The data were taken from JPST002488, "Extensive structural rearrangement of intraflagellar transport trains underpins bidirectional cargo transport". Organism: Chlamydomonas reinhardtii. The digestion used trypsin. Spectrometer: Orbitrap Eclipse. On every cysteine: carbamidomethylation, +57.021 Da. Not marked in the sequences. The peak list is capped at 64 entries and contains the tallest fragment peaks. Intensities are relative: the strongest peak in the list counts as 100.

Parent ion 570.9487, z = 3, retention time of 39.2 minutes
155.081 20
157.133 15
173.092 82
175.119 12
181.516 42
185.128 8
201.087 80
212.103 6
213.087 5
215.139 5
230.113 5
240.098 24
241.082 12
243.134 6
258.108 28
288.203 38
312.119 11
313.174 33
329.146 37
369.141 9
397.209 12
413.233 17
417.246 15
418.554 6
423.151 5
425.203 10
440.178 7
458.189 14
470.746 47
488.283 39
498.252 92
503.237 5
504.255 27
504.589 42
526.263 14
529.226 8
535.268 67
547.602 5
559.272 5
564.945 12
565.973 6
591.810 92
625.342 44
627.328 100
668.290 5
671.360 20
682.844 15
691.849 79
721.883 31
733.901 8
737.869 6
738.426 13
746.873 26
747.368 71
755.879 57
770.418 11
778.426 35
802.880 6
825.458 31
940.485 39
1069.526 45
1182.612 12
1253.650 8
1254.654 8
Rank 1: AEQEALEDSLHAELR (99%)
Monoisotopic mass: 1709.8220 Da
Explained intensity: 78%
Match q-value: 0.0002
Protein's organism: Chlamydomonas reinhardtii
Measured neutral mass: 1709.824 Da
Assignments:
155.081 20 ?
157.133 15 int AL-CO
173.092 82 a2
175.119 12 y1
181.516 42 ?
185.128 8 int AL
201.087 80 b2
212.103 6 ?
213.087 5 ?
215.139 5 int LE-CO
230.113 5 int EQ-CO
240.098 24 int EQ-H2O
241.082 12 ?
243.134 6 int LE
258.108 28 int EQ
288.203 38 y2
312.119 11 b3-NH3
313.174 33 y5 2+
329.146 37 b3
369.141 9 ?
397.209 12 ?
413.233 17 y7 2+
417.246 15 y3
418.554 6 ?
423.151 5 ?
425.203 10 ?
440.178 7 b4-H2O
458.189 14 b4
470.746 47 y8 2+
488.283 39 y4
498.252 92 ?
503.237 5 ?
504.255 27 y13 3+
504.589 42 y13 3+ 13C
526.263 14 y9-H2O 2+
529.226 8 b5
535.268 67 y9 2+
547.602 5 ?
559.272 5 ?
564.945 12 parent-H2O 3+
565.973 6 ?
591.810 92 y10 2+
625.342 44 y5
627.328 100 y11 2+
668.290 5 ?
671.360 20 ?
682.844 15 y12-H2O 2+
691.849 79 y12 2+
721.883 31 ?
733.901 8 ?
737.869 6 ?
738.426 13 y6
746.873 26 y13-H2O 2+
747.368 71 y13-NH3 2+
755.879 57 y13 2+
770.418 11 ?
778.426 35 ?
802.880 6 ?
825.458 31 y7
940.485 39 y8
1069.526 45 y9
1182.612 12 y10
1253.650 8 y11
1254.654 8 y11 13C